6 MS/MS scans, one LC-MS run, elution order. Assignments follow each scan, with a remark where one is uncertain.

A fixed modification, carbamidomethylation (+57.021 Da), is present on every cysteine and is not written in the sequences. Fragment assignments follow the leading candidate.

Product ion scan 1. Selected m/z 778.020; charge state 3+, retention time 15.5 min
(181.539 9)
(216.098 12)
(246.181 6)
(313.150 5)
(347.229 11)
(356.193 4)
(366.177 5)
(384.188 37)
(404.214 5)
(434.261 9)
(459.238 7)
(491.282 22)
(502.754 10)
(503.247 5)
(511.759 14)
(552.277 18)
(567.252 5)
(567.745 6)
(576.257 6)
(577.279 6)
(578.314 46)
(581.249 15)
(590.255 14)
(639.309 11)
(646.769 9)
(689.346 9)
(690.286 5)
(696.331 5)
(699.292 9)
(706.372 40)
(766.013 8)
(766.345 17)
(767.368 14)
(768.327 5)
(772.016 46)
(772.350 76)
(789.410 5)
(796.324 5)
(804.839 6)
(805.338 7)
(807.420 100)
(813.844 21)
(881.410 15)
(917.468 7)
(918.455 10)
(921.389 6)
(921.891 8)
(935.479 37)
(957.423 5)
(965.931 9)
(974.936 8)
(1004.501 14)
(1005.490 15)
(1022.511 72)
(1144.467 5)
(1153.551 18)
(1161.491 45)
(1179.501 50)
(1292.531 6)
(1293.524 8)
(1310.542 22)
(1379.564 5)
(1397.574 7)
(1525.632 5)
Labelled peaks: 807.420 (y_8) | 772.350 (prec-17(3+)) | 1022.511 (y_10) | 1179.501 (b_14) | 578.314 (y_6) | 772.016 (prec-18(3+)) | 1161.491 (b_14-18) | 706.372 (y_7) | 935.479 (y_9) | 384.188 (b_4) | 491.282 (y_5) | 1310.542 (b_15) | 1153.551 (y_11) | 552.277 (b_6) | 881.410 (b_10) | 1005.490 (y_10-17) | 1004.501 (y_10-18) | 767.368 (b_9) | 511.759 (y_10(2+)) | 216.098 (int. NT) | 639.309 (b_7) | 347.229 (y_3) | 918.455 (y_9-17) | 502.754 (y_10-18(2+)) | 434.261 (y_4) | 965.931 (y_21-18(2+)) | 689.346 (y_7-17) | 1293.524 (b_15-17) | 974.936 (y_21(2+)) | 917.468 (y_9-18) | 1397.574 (b_16) | 459.238 (y_9-18(2+)) | 246.181 (y_2) | 577.279 (y_11(2+)) | 1292.531 (b_15-18) | 404.214 (y_8(2+)) | 1379.564 (b_16-18) | 366.177 (b_4-18) | 696.331 (b_8) | 503.247 (y_10-17(2+)) | 789.410 (y_8-18) | 1525.632 (b_17) | 313.150 (int. PNT) | 356.193 (a_4)
Leading candidate: APNTPASGANGD[Dehydrated]GSMSQTQSGSTVK (60%) / APNTPASGANGDGS[Dehydrated]MSQTQSGSTVK (25%)
The site of the modification is ambiguous.
Protein: Protease 1 (P15636)

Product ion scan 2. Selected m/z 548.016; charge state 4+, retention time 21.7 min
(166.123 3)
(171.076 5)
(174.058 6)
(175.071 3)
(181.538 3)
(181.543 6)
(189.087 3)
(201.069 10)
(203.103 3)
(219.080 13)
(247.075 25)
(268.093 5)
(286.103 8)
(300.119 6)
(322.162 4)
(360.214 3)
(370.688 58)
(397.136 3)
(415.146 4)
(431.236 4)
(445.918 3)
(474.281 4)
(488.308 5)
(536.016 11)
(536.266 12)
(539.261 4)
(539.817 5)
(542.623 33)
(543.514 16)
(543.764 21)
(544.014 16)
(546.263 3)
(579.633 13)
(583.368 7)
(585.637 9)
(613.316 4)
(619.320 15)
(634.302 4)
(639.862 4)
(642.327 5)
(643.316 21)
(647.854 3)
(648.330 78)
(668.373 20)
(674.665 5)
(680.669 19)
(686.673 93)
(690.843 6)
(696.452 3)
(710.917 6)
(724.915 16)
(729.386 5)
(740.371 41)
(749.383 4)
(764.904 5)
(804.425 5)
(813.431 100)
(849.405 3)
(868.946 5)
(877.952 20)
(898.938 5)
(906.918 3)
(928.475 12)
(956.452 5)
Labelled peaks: 813.431 (y_13(2+)) | 686.673 (y_17(3+)) | 648.330 (y_16(3+)) | 542.623 (y_13(3+)) | 247.075 (b_2) | 543.764 (prec-17(4+)) | 877.952 (y_14(2+)) | 544.014 (prec-17(4+) iso1) | 543.514 (prec-18(4+)) | 619.320 (y_15(3+)) | 219.080 (a_2) | 928.475 (y_15(2+)) | 585.637 (y_14(3+)) | 764.904 (y_12(2+)) | 868.946 (y_14-18(2+)) | 729.386 (y_11(2+)) | 171.076 (int. ST-18) | 488.308 (y_4) | 804.425 (y_13-18(2+)) | 539.817 (y_8(2+)) | 189.087 (int. ST) | 360.214 (y_8(3+)) | 647.854 (y_10(2+))
Leading candidate: MDSTEPAYSEK[Dimethyl]RYDEIVK (55%) / MDSTEPAYSEKR[Dimethyl]YDEIVK (30%)
The site of the modification is ambiguous.
Protein: Elongation factor 1-alpha 2 (EEF1A2, Q05639)

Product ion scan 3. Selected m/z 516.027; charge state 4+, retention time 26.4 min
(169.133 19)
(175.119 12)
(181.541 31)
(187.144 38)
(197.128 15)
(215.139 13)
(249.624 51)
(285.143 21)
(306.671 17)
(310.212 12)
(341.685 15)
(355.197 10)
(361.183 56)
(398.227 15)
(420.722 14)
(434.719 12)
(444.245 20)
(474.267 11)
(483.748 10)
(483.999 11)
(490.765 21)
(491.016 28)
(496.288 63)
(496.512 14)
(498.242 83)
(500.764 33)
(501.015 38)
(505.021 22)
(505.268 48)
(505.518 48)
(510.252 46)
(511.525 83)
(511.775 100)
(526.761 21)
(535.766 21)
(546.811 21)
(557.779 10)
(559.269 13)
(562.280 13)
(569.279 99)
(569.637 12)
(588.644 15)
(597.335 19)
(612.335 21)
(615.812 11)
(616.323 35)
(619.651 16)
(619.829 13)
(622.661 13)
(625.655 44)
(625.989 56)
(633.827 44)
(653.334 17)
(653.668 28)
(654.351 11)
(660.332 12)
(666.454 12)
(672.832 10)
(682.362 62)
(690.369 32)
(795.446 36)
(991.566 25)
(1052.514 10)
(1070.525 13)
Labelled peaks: none made
Leading candidate: not identified

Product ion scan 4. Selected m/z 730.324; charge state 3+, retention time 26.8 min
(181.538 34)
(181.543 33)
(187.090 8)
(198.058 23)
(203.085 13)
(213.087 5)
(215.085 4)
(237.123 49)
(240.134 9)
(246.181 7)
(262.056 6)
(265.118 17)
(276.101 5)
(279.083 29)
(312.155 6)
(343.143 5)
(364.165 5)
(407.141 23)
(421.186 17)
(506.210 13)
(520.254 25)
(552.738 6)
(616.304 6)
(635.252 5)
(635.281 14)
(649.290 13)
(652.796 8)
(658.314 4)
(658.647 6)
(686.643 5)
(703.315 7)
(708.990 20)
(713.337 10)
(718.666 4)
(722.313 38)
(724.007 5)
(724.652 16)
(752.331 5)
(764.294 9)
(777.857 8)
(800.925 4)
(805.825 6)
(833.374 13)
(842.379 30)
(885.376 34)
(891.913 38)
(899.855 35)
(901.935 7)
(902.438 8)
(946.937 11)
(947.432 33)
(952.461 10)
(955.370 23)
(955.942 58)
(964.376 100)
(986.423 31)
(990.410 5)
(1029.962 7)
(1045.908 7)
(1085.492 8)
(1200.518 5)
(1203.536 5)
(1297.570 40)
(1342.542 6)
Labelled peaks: 955.942 (y_17(2+)) | 237.123 (int. TY-28) | 1297.570 (y_12) | 891.913 (y_16(2+)) | 722.313 (y_7) | 885.376 (y_8) | 947.432 (y_17-17(2+)) | 986.423 (y_9) | 842.379 (y_15(2+)) | 279.083 (b_2) | 520.254 (y_5) | 407.141 (b_3) | 708.990 (prec-64(3+)) | 265.118 (int. TY) | 421.186 (y_4) | 724.652 (prec-17(3+)) | 635.281 (y_6) | 649.290 (y_12(2+)) | 506.210 (b_4) | 833.374 (y_15-18(2+)) | 946.937 (y_17-18(2+)) | 713.337 (y_13(2+)) | 764.294 (b_6) | 652.796 (b_11(2+)) | 1085.492 (y_10) | 312.155 (int. PDV) | 552.738 (b_9(2+)) | 213.087 (int. PD) | 343.143 (b_3-64) | 1200.518 (y_11) | 1203.536 (b_10) | 364.165 (y_3) | 635.252 (b_5) | 215.085 (b_2-64)
Leading candidate: M[Oxidation]MQVEEKPDVTYSDVGGCK (50%) / MM[Oxidation]QVEEKPDVTYSDVGGCK (45%)
The site of the modification is ambiguous.
Protein: 26S proteasome regulatory subunit 7 (PSMC2, P35998)

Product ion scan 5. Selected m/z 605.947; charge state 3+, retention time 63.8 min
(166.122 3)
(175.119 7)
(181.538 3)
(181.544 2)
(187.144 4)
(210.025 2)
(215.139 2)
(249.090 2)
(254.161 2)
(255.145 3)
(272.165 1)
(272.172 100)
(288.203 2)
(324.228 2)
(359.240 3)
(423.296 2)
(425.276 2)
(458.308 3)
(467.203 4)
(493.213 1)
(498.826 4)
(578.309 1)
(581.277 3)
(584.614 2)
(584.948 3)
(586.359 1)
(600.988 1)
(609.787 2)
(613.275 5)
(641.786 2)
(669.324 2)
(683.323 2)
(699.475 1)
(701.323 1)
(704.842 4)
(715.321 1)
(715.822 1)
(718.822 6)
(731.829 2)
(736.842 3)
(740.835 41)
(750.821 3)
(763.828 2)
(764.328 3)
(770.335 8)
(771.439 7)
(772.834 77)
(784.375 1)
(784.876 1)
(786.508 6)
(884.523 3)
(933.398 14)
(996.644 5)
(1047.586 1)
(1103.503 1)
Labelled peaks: none made
Leading candidate: none found

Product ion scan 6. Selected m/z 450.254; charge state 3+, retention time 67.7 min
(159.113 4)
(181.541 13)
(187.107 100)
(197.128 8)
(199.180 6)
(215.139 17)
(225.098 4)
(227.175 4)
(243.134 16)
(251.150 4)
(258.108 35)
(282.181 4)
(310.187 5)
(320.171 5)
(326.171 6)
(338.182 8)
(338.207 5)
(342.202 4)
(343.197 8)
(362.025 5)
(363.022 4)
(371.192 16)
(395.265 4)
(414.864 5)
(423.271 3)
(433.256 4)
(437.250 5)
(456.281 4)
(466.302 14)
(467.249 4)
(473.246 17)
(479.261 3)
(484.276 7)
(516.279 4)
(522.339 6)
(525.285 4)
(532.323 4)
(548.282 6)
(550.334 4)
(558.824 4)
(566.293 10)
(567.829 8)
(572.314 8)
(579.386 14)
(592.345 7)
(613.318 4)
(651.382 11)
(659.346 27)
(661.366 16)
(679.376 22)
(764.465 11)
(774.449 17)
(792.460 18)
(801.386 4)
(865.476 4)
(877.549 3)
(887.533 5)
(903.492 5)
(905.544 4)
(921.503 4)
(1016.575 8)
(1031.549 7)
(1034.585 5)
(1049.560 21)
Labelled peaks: 187.107 (y_2) | 258.108 (b_3) | 1049.560 (b_10) | 371.192 (b_4) | 338.182 (int. LHS) | 343.197 (a_4) | 484.276 (b_5) | 1031.549 (b_10-18) | 437.250 (int. VLHS) | 320.171 (int. LHS-18) | 613.318 (b_6) | 865.476 (y_8) | 282.181 (y_3-18) | 456.281 (a_5) | 516.279 (b_10-18(2+)) | 525.285 (b_10(2+)) | 342.202 (int. LEV) | 479.261 (int. EVLH)
Leading candidate: GAEILEVLHSLPA (95%) / GAEILEVHLSLPA (5%)
The peaks leave doubt about the order of one residue pair.
Chemical formula: C61H101N15O19 | Matched intensity: 39% | Backbone bonds with an ion: 6 of 12 | Protein: 26S proteasome non-ATPase regulatory subunit 6 (PSMD6, Q15008) | Order not shown by the fragments: G1-E3, V7-S10, P12-A13

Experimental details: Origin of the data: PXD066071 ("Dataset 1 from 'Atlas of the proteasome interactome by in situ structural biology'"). The origin of the sample is Homo sapiens. Sample conditions: treatment: in situ SDA crosslinking with UV; fraction: SEC fraction 8. The proteins had been digested by trypsin. Instrument used: Orbitrap Eclipse.